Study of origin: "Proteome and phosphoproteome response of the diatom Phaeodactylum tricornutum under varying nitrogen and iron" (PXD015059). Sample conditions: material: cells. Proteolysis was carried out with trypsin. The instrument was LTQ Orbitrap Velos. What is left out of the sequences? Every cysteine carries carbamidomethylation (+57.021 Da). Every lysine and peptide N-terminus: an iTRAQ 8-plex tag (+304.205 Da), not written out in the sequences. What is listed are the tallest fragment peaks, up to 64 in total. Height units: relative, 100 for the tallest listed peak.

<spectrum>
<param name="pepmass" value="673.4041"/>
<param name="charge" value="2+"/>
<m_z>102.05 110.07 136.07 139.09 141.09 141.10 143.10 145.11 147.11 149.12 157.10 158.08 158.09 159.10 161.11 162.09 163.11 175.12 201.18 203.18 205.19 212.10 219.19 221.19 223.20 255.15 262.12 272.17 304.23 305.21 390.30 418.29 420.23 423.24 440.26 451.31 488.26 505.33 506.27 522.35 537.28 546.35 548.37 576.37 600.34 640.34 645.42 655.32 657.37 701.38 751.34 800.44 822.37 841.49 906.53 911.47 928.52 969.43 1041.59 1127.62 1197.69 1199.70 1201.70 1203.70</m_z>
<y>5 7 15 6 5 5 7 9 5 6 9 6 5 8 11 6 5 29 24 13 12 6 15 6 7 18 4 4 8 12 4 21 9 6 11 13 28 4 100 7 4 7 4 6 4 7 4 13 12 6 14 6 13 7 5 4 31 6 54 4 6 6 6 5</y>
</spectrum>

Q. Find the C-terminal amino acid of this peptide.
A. That is arginine (R).

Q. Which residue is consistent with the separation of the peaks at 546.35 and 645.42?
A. The gap is 99.07, which matches valine (V), residue mass 99.07.

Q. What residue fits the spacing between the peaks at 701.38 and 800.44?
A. For a gap of 99.06, the match is valine (V), with residue mass 99.07.

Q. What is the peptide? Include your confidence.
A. LQVFNPAPR (probable)

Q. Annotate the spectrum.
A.
- 175.12: y1
- 255.15: y2-NH3
- 272.17: y2
- 305.21: whole tag
- 390.30: a1
- 418.29: b1
- 423.24: y4-NH3
- 440.26: y4
- 537.28: y5-NH3
- 546.35: b2
- 645.42: b3
- 701.38: y6
- 800.44: y7
- 906.53: b5
- 911.47: y8-NH3
- 928.52: y8

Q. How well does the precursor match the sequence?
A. Expected m/z 673.3983; deviation +8.6 ppm.